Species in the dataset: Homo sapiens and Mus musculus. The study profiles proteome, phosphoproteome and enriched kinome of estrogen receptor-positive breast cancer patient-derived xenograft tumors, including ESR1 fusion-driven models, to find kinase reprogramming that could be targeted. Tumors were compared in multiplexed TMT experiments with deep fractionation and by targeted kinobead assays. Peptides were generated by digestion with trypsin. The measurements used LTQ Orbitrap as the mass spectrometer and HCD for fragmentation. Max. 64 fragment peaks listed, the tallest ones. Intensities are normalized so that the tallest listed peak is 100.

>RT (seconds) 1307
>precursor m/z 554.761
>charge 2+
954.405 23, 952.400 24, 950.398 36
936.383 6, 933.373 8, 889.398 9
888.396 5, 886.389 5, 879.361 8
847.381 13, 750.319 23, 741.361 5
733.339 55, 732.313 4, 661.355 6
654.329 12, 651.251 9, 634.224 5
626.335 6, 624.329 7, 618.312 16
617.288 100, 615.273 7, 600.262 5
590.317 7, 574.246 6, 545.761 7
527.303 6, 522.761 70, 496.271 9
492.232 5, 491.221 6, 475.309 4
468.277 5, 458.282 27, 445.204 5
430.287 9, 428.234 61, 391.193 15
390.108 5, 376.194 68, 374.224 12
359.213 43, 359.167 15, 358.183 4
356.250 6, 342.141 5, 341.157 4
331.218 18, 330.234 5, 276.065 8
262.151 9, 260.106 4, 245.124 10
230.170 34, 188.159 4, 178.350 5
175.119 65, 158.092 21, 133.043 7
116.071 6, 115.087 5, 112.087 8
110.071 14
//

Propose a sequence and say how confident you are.
[TMT6plex]-EVC[Carbamidomethyl]DNSR (strong)

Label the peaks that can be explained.
* 175.119 = y1
* 262.151 = y2
* 376.194 = y3
* 491.221 = y4
* 651.251 = y5
* 750.319 = y6
* 359.213 = b1
* 458.282 = b2
* 618.312 = b3
* 733.339 = b4
* 847.381 = b5
* 158.092 = y1-NH3
* 245.124 = y2-NH3
* 358.183 = y3-H2O
* 359.167 = y3-NH3
* 634.224 = y5-NH3
* 732.313 = y6-H2O
* 331.218 = a1
* 430.287 = a2
* 590.317 = a3
* 545.761 = p-H2O++
* 260.106 = int. VC[Carbamidomethyl]
* 276.065 = int. C[Carbamidomethyl]D
* 390.108 = int. C[Carbamidomethyl]DN
* 112.087 = imm(R-NH3)
* 133.043 = imm(C(cam))
* 230.170 = whole tag

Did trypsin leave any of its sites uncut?
None.

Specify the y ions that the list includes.
y1, y2, y3, y4, y5 and y6.

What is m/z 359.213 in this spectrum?
mz=359.213; ion=b1; description=the first residue (E), charge 1+